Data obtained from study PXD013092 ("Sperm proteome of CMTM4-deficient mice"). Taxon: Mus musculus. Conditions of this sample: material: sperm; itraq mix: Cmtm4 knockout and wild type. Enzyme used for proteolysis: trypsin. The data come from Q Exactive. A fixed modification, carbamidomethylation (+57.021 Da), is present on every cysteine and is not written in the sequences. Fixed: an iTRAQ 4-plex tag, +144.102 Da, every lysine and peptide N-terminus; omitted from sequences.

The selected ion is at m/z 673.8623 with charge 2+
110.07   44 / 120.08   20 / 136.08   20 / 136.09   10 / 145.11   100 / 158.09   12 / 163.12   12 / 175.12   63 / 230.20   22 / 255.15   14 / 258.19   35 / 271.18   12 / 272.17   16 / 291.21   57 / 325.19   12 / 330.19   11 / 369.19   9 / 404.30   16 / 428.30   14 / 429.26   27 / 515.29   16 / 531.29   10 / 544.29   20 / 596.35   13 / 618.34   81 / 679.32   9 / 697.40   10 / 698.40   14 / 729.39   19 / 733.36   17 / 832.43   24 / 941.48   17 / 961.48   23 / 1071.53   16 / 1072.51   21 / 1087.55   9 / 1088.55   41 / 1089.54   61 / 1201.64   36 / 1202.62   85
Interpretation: IQEVDAQMLR
P(correct): 99%
Alternative assignments: none found
PTMs: only the fixed ones
Mass error: -3.4 ppm
Intensity explained: 50%
Protein: Cytochrome b-c1 complex subunit 1, mitochondrial (Uqcrc1, Q9CZ13)
Protein positions: 433-442
Taxon: Mus musculus
Annotation: y_1+ (175.12), y_5+ (618.34), y_6+ (733.36), y_7+ (832.43), y_8+ (961.48), y_9+ (1089.54), b_1+ (258.19), b_3+ (515.29), b_5+ (729.39), y_1-NH3+ (158.09), y_2-NH3+ (271.18), y_9-H2O+ (1071.53), y_9-NH3+ (1072.51), b_4-H2O+ (596.35), a_1+ (230.20), cleaved tag (145.11)